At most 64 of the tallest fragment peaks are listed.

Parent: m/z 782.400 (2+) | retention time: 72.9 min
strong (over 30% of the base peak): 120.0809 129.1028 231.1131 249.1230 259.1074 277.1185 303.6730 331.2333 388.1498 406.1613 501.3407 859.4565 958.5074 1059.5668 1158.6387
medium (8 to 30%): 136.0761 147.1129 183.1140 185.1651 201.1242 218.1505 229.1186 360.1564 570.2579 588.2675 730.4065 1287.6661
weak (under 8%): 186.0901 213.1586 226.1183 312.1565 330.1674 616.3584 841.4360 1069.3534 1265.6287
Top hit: EFEVTVENDGIIAK - 0.99
Mods: none
Share of listed intensity explained: 78%
Protein: Pyruvate kinase (pyk, A0AAX1K3G1)
Position in protein: 169-182
Ion assignments: y1 at 147.11, y2 at 218.15, y3 at 331.23, y5 at 501.34, y6 at 616.36, y7 at 730.41, y8 at 859.46, y9 at 958.51, y10 at 1059.57, y11 at 1158.64, y12 at 1287.67, b2 at 277.12, b3 at 406.16, y1-H2O at 129.10, y2-NH3 at 201.12, y8-H2O at 841.44, b2-H2O at 259.11, b3-H2O at 388.15, b5-H2O at 588.27, a2 at 249.12, int. EV at 229.12, int. EVT-H2O at 312.16, int. EVT at 330.17, imm(F) at 120.08

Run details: Sample species: Streptococcus mutans serotype C. Sample conditions: material: cytoplasmic membrane; medium: Terleckyj defined medium; genotype: wild type. Proteins were proteolysed with trypsin. Mass spectrometer: Q Exactive HF.